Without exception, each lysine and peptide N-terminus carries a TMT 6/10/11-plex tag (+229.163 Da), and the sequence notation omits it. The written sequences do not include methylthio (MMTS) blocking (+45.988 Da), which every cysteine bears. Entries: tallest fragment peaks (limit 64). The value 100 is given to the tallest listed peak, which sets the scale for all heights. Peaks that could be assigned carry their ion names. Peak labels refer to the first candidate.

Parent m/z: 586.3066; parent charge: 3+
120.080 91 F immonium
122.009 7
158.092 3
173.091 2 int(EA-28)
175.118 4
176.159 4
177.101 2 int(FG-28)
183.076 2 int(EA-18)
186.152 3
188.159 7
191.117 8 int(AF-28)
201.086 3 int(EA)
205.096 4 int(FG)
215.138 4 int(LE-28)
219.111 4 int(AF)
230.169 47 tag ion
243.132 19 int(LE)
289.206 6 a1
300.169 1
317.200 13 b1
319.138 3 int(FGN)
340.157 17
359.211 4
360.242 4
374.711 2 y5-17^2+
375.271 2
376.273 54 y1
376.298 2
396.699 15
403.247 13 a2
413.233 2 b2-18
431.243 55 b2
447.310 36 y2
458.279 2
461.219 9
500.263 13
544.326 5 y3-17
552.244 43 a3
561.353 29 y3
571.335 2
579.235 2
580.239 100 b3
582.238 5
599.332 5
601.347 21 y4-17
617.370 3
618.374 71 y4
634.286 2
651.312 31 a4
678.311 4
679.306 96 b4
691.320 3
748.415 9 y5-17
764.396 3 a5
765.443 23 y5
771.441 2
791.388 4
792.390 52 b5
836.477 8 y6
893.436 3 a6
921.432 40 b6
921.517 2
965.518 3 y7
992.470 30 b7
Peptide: SNCVLEAFGNAK
Confidence in the match: firm
Modifications: only the fixed ones
Molecular formula: C70[13C]8H127N17[15N]2O22S2
Error: -4.2 ppm
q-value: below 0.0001
Order not fixed by the main ion series: none

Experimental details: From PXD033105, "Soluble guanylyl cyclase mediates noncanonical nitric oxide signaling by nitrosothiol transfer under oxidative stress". Species in the dataset: Mus musculus and Rattus norvegicus. The peptides result from digestion with trypsin. Recorded on Q Exactive HF.